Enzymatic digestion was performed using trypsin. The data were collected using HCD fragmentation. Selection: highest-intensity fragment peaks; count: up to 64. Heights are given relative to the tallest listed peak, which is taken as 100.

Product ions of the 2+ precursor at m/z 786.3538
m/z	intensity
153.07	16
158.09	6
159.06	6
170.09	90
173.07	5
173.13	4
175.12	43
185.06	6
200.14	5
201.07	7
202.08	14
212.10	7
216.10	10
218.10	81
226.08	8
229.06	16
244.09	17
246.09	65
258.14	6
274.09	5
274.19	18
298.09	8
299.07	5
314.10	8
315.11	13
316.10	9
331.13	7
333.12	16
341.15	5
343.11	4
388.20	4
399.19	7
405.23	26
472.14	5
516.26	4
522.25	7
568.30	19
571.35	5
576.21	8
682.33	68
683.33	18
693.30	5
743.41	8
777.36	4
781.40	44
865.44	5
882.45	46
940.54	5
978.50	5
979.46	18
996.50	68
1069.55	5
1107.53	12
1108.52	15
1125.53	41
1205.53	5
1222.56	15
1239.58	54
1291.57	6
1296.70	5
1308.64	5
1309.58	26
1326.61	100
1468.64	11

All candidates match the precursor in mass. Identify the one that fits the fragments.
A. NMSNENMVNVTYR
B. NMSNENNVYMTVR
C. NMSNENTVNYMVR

Answer: C (NMSNENTVNYMVR).

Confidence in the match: secure
Interpreted peaks:
- 1326.61: y11+
- 218.10: a2+
- 682.33: y5+
- 996.50: y8+
- 246.09: b2+
- 1239.58: y10+
- 882.45: y7+
- 781.40: y6+
- 175.12: y1+
- 1125.53: y9+
- 405.23: y3+
- 1309.58: y11-NH3+
- 568.30: y4+
- 274.19: y2+
- 244.09: int NE
- 333.12: b3+
- 229.06: b2-NH3+
- 1222.56: y10-NH3+
- 1108.52: y9-H2O+ isotope
- 202.08: int SN
- 315.11: b3-H2O+
- 1107.53: y9-H2O+
- 216.10: int NT
- 316.10: b3-NH3+
- 576.21: b5+
- 226.08: int NE-H2O
- 331.13: int SNE
- 158.09: y1-NH3+
- 388.20: y3-NH3+